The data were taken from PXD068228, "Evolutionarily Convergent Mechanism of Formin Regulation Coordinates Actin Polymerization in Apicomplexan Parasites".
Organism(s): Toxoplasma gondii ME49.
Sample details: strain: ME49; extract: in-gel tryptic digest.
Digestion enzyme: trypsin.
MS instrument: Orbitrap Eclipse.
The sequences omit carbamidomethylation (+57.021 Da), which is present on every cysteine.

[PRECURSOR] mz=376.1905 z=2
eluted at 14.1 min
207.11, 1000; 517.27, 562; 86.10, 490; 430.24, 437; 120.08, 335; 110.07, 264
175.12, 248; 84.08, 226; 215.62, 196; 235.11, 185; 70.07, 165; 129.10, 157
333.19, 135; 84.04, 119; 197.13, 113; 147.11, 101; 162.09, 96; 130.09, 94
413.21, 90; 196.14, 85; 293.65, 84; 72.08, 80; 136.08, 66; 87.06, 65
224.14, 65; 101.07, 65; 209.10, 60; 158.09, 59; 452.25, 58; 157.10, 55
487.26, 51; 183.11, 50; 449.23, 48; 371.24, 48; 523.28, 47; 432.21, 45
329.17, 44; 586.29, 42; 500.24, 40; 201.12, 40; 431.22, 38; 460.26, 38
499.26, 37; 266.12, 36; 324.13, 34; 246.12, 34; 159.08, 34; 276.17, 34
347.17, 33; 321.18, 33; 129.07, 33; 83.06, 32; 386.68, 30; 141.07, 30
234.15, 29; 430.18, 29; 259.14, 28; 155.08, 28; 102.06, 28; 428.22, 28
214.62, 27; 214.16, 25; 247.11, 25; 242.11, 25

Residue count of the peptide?
It has 7 residues.

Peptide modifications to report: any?
No, none to report.

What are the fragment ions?
70.07 Imm-P, 120.08 Imm-F, 141.07 internal GT-H2O, 155.08 internal PG, 158.09 y1-NH3+, 159.08 internal GT, 175.12 y1+, 207.11 a2+, 215.62 y4++, 235.11 b2+, 242.11 internal SPG, 259.14 y5++, 276.17 y2+, 333.19 y3+, 413.21 y4-NH3+, 430.24 y4+, 499.26 y5-H2O+, 500.24 y5-NH3+, 517.27 y5+

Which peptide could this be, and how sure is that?
SFSPGTR
Assignment confidence: 98%
Runners-up: none

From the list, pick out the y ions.
y1, y2, y3, y4 and y5.

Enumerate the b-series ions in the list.
b2.

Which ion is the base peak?
m/z 207.11 represents a2+, namely the first 2 residues (SF), charge 1+, minus CO.